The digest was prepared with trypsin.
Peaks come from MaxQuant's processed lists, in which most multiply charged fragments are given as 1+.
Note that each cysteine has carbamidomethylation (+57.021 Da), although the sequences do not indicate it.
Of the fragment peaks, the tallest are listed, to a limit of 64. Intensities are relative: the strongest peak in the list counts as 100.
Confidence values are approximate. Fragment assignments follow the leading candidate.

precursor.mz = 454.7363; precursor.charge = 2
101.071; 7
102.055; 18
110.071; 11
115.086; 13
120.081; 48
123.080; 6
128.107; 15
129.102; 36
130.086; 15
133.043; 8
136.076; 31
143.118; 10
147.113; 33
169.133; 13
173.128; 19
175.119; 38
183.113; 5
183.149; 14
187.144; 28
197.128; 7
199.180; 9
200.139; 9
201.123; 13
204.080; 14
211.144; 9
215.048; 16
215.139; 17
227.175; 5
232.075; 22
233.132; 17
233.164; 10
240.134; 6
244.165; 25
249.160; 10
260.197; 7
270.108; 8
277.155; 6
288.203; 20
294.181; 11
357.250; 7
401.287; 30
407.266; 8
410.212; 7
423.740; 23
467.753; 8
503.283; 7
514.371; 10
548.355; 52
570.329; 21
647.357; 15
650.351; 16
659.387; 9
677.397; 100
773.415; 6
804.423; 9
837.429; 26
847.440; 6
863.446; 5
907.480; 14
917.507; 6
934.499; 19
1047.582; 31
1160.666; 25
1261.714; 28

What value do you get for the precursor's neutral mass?
From (m/z − 1.00728) × 2 we get 907.458 Da.

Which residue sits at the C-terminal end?
That is arginine (R).

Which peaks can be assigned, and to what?
y1 (175.12) | y2 (288.20) | y3 (401.29) | y4 (548.36) | y5 (677.40) | y6 (837.43) | b2 (232.08) | y5-H2O (659.39) | y6-H2O++ (410.21) | a2 (204.08) | int EFLI (503.28) | immonium E (102.06) | immonium F (120.08) | immonium C(cam) (133.04)

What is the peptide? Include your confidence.
ACEFLIR
Certainty: almost certain

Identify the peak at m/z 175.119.
Identity of m/z 175.119: y1 - the last residue (R), charge 1+.

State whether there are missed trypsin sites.
None.

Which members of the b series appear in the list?
b2.